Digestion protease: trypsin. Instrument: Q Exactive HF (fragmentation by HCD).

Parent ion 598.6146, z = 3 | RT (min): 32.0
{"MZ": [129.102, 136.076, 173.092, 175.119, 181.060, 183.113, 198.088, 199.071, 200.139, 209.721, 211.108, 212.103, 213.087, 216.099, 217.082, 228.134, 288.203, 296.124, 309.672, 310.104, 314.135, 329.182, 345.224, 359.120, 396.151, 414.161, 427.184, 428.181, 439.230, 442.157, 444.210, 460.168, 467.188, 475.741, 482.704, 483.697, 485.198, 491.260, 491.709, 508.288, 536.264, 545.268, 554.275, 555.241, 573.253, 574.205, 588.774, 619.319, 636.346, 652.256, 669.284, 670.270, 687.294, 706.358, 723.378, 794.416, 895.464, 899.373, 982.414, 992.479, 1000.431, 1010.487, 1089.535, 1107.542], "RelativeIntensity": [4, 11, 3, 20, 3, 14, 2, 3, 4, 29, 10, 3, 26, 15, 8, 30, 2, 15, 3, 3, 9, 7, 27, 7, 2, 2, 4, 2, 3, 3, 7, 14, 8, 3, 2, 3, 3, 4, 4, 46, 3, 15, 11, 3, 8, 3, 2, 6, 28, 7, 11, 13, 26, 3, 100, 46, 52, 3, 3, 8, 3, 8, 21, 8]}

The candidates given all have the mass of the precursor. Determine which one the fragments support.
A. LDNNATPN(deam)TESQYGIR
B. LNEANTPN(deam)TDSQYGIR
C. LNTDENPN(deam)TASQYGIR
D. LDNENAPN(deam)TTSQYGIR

The answer is C, LNTDENPN(deam)TASQYGIR. Ion matches (b and y): 6 for A, 7 for B, 18 for C and 6 for D.

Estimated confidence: 99%
Labelled peaks:
ion	m/z
y(1)+	175.119
y(2)+	288.203
y(3)+	345.224
y(4)+	508.288
y(5)+	636.346
y(6)+	723.378
y(7)+	794.416
y(8)+	895.464
y(9)+	1010.487
y(10)+	1107.542
y(10)++	554.275
b(2)+	228.134
b(3)+	329.182
b(4)+	444.210
b(5)+	573.253
b(6)+	687.294
b(8)+	899.373
b(9)+	1000.431
y(4)-NH3+	491.260
y(5)-NH3+	619.319
y(6)-NH3+	706.358
y(8)-H2O++	439.230
y(9)-H2O+	992.479
y(10)-H2O+	1089.535
y(10)-H2O++	545.268
b(2)-NH3+	211.108
b(4)-NH3+	427.184
b(5)-H2O+	555.241
b(6)-H2O+	669.284
b(6)-NH3+	670.270
b(9)-H2O+	982.414
a(2)+	200.139
int. TA	173.092
int. NT-H2O	198.088
int. TD-H2O	199.071
int. NP	212.103
int. PN(deam)	213.087
int. NT	216.099
int. TD	217.082
int. PN(deam)T-H2O	296.124
int. PN(deam)T	314.135
int. DEN	359.120
int. NPN(deam)T	428.181
int. NTDE	460.168
immonium Y	136.076